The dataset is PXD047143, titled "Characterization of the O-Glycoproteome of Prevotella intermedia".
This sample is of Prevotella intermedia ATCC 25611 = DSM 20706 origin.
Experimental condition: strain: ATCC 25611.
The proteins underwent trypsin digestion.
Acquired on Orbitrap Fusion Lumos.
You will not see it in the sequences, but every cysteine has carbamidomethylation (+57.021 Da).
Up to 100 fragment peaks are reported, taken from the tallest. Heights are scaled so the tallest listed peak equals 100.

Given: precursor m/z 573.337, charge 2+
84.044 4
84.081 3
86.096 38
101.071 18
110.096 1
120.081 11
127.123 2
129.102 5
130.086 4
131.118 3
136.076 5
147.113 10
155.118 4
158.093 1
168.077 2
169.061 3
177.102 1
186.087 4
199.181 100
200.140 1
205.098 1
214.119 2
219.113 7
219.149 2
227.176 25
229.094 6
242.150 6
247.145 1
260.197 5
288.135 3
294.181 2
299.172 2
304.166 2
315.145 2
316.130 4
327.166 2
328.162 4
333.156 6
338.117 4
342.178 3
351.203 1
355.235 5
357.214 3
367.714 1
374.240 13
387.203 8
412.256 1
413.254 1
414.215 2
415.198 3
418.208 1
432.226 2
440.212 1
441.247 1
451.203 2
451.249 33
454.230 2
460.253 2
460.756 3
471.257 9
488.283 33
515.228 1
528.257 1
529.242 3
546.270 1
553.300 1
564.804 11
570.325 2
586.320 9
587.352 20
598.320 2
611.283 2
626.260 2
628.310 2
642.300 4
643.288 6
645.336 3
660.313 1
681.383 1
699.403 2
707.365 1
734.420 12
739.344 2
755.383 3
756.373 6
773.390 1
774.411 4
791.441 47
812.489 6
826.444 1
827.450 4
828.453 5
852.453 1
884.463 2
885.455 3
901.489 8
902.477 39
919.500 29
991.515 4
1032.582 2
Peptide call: LIQGFVNNLK, 99%
Elemental formula: C53H88N14O14
Calculated mass: 1144.6604 Da
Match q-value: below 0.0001
Peaks accounted for: 84.044 Imm-Q-NH3; 84.081 Imm-K-NH3; 86.096 Imm-L/I; 101.071 Imm-Q; 120.081 Imm-F; 129.102 y1-H2O; 130.086 y1-NH3; 147.113 y1; 158.093 int(QG-CO); 177.102 int(GF-CO); 186.087 int(QG); 199.181 a2; 205.098 int(GF); 214.119 int(VN); 219.149 int(FV-CO); 227.176 b2; 229.094 int(NN); 242.150 int(IQ); 247.145 int(FV); 260.197 y2; 294.181 y5(2+); 299.172 int(IQG); 304.166 int(GFV); 328.162 int(VNN); 333.156 int(QGF); 342.178 int(NNL); 355.235 b3; 357.214 y3-NH3; 367.714 y6(2+); 374.240 y3; 412.256 b4; 418.208 int(GFVN); 432.226 int(QGFV); 441.247 int(VNNL); 460.253 y8(2+); 471.257 y4-NH3; 488.283 y4; 570.325 y5-NH3; 587.352 y5; 734.420 y6; 774.411 y7-NH3; 791.441 y7; 902.477 y8-NH3; 919.500 y8; 1032.582 y9